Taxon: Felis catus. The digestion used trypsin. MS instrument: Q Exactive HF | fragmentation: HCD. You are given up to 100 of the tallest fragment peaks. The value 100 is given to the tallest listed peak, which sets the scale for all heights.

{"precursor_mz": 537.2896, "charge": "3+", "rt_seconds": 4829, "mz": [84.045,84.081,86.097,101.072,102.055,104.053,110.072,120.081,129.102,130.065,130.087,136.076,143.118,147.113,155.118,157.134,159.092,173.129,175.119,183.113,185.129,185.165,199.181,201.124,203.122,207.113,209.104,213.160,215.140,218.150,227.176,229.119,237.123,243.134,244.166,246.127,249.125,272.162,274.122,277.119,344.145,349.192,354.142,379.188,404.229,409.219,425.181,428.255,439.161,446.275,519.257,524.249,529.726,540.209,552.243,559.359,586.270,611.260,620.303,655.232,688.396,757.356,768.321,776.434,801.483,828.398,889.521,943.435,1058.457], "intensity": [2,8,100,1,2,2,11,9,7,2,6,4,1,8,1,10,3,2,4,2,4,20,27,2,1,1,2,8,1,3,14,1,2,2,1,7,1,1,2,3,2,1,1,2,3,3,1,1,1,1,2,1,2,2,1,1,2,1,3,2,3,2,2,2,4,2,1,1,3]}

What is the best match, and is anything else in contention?
ILLVIDDAHTDWAK [99%]

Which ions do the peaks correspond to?
* 84.081 = immonium K-NH3
* 86.097 = immonium L/I
* 110.072 = immonium H
* 129.102 = y1-H2O
* 130.087 = y1-NH3
* 147.113 = y1
* 159.092 = immonium W
* 185.165 = int. LV-CO
* 199.181 = a2
* 201.124 = y2-NH3
* 209.104 = int. AH
* 213.160 = int. LV
* 218.150 = y2
* 227.176 = b2
* 229.119 = int. ID
* 344.145 = int. IDD
* 354.142 = int. HTD
* 379.188 = y6++
* 404.229 = y3
* 425.181 = int. DAHT
* 439.161 = int. DDAH
* 519.257 = y4
* 529.726 = y9++
* 586.270 = y10++
* 620.303 = y5
* 757.356 = y6
* 828.398 = y7
* 943.435 = y8
* 1058.457 = y9
Apparently also in the isolation window: C(cam)LIEILASR [z=2] - y1 175.119, b2 274.122, y4 446.275, y5 559.359, y6 688.396, y7 801.483